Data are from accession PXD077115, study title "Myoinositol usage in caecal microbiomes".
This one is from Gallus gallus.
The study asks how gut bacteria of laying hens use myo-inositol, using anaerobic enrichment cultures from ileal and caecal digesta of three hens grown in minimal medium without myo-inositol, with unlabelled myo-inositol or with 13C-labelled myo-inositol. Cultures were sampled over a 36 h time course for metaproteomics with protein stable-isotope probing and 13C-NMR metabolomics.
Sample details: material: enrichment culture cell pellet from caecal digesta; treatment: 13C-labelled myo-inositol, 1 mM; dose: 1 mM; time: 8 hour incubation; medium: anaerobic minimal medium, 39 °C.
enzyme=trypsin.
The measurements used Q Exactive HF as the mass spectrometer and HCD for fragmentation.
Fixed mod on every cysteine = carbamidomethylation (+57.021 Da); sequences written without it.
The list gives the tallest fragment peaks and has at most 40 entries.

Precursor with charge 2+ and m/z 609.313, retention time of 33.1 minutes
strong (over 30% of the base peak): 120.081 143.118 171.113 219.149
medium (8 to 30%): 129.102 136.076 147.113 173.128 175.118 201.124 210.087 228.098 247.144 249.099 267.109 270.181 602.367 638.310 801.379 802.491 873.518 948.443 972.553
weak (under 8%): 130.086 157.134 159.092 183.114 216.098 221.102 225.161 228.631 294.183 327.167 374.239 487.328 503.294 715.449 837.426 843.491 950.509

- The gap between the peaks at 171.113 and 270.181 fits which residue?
  The gap is 99.068, which matches valine (V), residue mass 99.068.

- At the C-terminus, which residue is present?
  Lysine, symbol K.

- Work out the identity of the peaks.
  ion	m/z
y1 +K	147.113
y2 +F	294.183
y5 +SQE	638.310
y6 +Y	801.379
y7 +F	948.443
b2 +GL	171.113
b3 +V	270.181
y1-H2O	129.102
y1-NH3	130.086
a2	143.118
int(SQ)	216.098
int(VF-CO)	219.149
int(VF)	247.144
immonium F	120.081
immonium Y	136.076

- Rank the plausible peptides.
  #1 GLVFYSQEFK, 99%

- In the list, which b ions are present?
  b2 and b3.

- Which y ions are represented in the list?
  y1, y2, y5, y6 and y7.

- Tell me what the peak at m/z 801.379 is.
  m/z 801.379 corresponds to y6, i.e. the last 6 residues (YSQEFK), charge 1+.